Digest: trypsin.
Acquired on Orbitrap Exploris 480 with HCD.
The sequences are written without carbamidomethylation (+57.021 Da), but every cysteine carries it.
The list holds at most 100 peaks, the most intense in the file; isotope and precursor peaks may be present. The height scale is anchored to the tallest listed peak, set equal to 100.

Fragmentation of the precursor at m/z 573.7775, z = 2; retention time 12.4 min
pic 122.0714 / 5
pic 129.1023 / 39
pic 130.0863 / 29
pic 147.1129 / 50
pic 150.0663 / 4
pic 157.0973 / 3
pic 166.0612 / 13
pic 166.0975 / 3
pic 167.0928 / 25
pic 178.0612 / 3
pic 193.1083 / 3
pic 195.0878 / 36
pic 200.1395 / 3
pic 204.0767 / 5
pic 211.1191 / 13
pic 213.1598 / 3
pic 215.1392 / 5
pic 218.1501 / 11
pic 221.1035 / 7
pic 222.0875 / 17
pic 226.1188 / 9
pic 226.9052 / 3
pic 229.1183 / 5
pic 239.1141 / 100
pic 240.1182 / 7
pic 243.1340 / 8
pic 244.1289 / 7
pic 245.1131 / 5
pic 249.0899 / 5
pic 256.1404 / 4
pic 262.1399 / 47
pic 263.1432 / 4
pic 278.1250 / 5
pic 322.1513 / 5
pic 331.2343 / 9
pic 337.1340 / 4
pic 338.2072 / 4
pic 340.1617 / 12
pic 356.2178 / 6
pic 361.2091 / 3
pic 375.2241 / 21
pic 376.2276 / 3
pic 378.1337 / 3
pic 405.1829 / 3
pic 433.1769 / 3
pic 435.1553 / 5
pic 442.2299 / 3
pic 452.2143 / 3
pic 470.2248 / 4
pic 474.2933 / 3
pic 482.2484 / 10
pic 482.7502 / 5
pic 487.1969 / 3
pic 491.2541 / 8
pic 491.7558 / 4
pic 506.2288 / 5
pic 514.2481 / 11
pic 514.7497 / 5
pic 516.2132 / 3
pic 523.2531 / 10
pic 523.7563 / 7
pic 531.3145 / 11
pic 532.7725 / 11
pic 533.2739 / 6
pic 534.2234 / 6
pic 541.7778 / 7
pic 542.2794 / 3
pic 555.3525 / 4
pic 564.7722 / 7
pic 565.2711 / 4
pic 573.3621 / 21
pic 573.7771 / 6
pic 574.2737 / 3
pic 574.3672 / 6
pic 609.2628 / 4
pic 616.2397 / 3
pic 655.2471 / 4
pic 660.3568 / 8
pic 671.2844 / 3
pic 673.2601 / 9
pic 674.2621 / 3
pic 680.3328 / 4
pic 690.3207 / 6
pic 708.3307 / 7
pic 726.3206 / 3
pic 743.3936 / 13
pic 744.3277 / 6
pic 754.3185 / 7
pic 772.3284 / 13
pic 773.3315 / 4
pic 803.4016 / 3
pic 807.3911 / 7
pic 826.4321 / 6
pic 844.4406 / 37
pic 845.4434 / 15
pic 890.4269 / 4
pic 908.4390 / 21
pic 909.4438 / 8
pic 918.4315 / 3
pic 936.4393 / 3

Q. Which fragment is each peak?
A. 147.11 y1; 262.14 y2; 375.22 y3; 474.29 y4; 531.31 y5; 660.36 y6; 807.39 y7; 908.44 y8; 523.25 y9 2+; 239.11 b2; 340.16 b3; 487.20 b4; 616.24 b5; 673.26 b6; 337.13 b6 2+; 772.33 b7; 129.10 y1-H2O; 130.09 y1-NH3; 244.13 y2-H2O; 245.11 y2-NH3; 743.39 y7-CH4SO; 844.44 y8-CH4SO; 890.43 y8-H2O; 491.25 y9-CH4SO 2+; 514.25 y9-H2O 2+; 221.10 b2-H2O; 322.15 b3-H2O; 609.26 b6-CH4SO; 655.25 b6-H2O; 708.33 b7-CH4SO; 754.32 b7-H2O; 936.44 b9-CH4SO; 211.12 a2; 541.78 precursor-CH4SO 2+; 564.77 precursor-H2O 2+; 573.78 precursor 2+; 157.10 internal GV; 213.16 internal VL; 229.12 internal LD; 249.09 internal TM(+15.99); 378.13 internal TM(+15.99)E; 433.18 internal M(+15.99)EGV; 435.16 internal TM(+15.99)EG; 240.12 b2 13C; 263.14 y2 13C; 376.23 y3 13C; 491.76 y9-CH4SO 2+ 13C; 514.75 y9-H2O 2+ 13C; 523.76 y9 2+ 13C; 542.28 precursor-CH4SO 2+ 13C; 565.27 precursor-H2O 2+ 13C; 574.27 precursor 2+ 13C; 674.26 b6 13C; 773.33 b7 13C; 845.44 y8-CH4SO 13C; 909.44 y8 13C

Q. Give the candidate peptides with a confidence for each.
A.
1) THTM(+15.99)EGVLDK, 99%

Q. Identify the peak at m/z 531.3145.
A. The annotation at m/z 531.3145 is y5, which stands for the last 5 residues (GVLDK), charge 1+.

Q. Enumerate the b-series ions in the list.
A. b2, b3, b4, b5, b6 and b7.

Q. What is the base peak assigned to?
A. m/z 239.1141 corresponds to b2, i.e. the first 2 residues (TH), charge 1+.

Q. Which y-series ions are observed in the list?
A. y1, y2, y3, y4, y5, y6, y7, y8 and y9.